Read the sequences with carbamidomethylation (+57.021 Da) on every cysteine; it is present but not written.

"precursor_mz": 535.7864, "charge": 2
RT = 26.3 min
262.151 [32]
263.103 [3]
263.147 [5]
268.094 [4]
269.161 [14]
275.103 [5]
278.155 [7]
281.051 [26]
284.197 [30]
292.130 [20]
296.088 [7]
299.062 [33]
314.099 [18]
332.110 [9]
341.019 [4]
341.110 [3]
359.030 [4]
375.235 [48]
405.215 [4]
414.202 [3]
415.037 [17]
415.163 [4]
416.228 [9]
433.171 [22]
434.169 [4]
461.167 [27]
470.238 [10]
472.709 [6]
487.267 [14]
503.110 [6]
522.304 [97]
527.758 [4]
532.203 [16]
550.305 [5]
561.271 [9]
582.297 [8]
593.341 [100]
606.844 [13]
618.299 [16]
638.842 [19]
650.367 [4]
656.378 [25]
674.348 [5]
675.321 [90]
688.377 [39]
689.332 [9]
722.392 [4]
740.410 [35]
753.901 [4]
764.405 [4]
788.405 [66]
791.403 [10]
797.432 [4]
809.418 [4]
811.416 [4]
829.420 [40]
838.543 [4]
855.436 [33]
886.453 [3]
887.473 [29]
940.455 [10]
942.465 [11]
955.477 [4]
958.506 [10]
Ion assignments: 269.161: y2+ +IH, 416.228: y3+ +F, 487.267: y4+ +A, 829.420: y8+, 414.202: b4+, 811.416: y8-H2O+, 940.455: y9-NH3+, 470.238: y9-H2O++
Top candidate: LQGDGLAFIH (more likely than not, 80%)
Observed mass: 1069.558 Da

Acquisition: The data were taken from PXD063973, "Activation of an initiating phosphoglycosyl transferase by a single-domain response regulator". The sample was obtained from Myxococcus xanthus DK 1622. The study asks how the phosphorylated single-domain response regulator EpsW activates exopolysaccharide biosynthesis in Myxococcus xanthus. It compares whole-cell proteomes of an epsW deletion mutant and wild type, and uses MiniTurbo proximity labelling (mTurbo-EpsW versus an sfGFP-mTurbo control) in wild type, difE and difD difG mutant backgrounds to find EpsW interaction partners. Conditions of this sample: strain: DK1622 background; material: cells. Protein cleavage by trypsin. How were the spectra acquired? On Orbitrap Exploris 480, using HCD.